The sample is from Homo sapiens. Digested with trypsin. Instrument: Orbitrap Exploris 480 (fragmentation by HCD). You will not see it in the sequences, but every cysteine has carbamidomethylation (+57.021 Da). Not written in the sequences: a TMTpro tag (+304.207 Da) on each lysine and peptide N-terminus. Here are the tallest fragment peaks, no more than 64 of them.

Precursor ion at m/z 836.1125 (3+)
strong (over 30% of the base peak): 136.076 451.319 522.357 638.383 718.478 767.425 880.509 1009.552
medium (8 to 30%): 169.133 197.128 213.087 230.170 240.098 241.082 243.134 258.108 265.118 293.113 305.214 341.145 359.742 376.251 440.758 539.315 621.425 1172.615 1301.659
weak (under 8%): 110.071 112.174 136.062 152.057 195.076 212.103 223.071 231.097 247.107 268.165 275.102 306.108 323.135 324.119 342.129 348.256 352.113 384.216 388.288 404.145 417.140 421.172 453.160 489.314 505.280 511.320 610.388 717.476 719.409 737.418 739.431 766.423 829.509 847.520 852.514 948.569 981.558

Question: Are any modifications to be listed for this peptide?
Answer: No, none.

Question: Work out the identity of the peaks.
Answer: 451.319: y1 +K; 522.357: y2 +A; 621.425: y3 +V; 718.478: y4 +P; 359.742: y4++; 847.520: y5 +E; 948.569: y6 +T; 376.251: b1 +A; 539.315: b2 +Y; 638.383: b3 +V; 767.425: b4 +E; 880.509: b5 +I; 1009.552: b6 +E; 1172.615: b7 +Y; 1301.659: b8 +E; 829.509: y5-H2O; 348.256: a1; 511.320: a2; 610.388: a3; 739.431: a4; 852.514: a5; 981.558: a6; 169.133: internal PV-CO; 197.128: internal PV; 213.087: internal ET-H2O; 231.097: internal ET; 240.098: internal EQ-H2O; 243.134: internal EI; 258.108: internal EQ; 265.118: internal EY-CO; 268.165: internal PVA; 275.102: internal EY-H2O; 293.113: internal EY; 421.172: internal YEQ; 136.076: immonium Y; 305.214: cleaved tag

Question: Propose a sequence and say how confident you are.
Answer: AYVEIEYEQETEPVAK
ID confidence: 99%
Lower-ranked matches: -

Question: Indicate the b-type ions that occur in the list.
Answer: b1, b2, b3, b4, b5, b6, b7 and b8.

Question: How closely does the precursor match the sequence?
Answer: The computed m/z is 836.1118; the error is therefore +0.8 ppm.